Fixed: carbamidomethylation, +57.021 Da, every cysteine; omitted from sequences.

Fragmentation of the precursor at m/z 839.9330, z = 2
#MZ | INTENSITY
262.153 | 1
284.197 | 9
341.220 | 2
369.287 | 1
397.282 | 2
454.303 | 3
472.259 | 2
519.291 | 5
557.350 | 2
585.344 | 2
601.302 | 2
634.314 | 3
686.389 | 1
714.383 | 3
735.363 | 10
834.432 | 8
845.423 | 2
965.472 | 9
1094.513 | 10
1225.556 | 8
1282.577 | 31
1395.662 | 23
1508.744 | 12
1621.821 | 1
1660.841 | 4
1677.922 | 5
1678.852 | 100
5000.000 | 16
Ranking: {"GLLIGMEMVTDKESR": 0.99}
Calculated monoisotopic mass: 1677.8430 Da | Precursor error: +5.0 ppm | Share of listed intensity explained: 88% | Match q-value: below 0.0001 | Observed mass: 1677.851 Da | Order not shown by the fragments: K12-E13, S14-R15
Annotation: 1678.85 -> precursor | 1282.58 -> y11 | 1395.66 -> y12 | 1508.74 -> y13 | 735.36 -> y6 | 1094.51 -> y9 | 284.20 -> b3 | 965.47 -> y8 | 834.43 -> y7 | 1225.56 -> y10 | 519.29 -> y4 | 714.38 -> b7 | 634.31 -> y5 | 454.30 -> b5 | 397.28 -> b4 | 845.42 -> b8 | 585.34 -> b6 | 557.35 -> a6 | 262.15 -> y2 | 369.29 -> a4 | 1621.82 -> y14 | 686.39 -> a7

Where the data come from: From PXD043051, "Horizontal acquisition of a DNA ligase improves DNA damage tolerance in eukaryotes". Derived from Adineta vaga. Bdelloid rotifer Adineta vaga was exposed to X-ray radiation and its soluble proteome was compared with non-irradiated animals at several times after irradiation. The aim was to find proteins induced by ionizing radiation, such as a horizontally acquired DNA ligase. Sample details: material: whole animal soluble protein extract. The protease used was trypsin. Instrument | timsTOF Pro.